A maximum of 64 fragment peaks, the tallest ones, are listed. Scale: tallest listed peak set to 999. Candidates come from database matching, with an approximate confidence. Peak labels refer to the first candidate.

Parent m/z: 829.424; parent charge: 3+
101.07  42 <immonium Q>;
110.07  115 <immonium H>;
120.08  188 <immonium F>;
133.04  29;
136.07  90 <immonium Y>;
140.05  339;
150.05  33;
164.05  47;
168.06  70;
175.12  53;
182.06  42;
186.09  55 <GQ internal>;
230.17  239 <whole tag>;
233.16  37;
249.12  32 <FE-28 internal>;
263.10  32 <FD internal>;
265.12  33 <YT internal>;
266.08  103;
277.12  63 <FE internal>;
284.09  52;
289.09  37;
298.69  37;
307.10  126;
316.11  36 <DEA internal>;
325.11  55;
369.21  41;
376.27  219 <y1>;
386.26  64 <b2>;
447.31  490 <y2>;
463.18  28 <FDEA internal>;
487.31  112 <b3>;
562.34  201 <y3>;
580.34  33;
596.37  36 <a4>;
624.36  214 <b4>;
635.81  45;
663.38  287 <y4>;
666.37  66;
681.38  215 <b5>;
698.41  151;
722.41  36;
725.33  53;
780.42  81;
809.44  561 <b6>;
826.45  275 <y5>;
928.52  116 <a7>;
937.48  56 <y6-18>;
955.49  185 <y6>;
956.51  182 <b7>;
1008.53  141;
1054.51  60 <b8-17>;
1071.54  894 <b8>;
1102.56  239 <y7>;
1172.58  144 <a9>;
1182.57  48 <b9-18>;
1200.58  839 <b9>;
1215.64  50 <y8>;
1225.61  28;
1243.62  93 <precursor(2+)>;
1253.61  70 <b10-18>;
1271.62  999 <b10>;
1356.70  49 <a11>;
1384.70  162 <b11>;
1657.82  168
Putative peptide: (tmt)-GVTHGQFDEALFEYTDAK(tmt) - very strong
PTMs: a TMT 6/10/11-plex tag on the N-terminus and a TMT 6/10/11-plex tag on K18
Calculated monoisotopic mass: 2485.2531 Da
Share of listed intensity explained: 80%
Bond coverage: 16 of 17
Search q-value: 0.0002
Protein: folate gamma-glutamyl hydrolase (NEMVEDRAFT_v1g238967, A7RKP9)
Location: 127-144
Organism: Nematostella vectensis
Observed mass: 2485.250 Da
Order not shown by the fragments: G1-V2

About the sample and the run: Sampled organism(s): Nematostella vectensis. Experimental condition: material: decellularized mesoglea (extracellular matrix). Proteins were digested with trypsin. Note that the instrument was Q Exactive.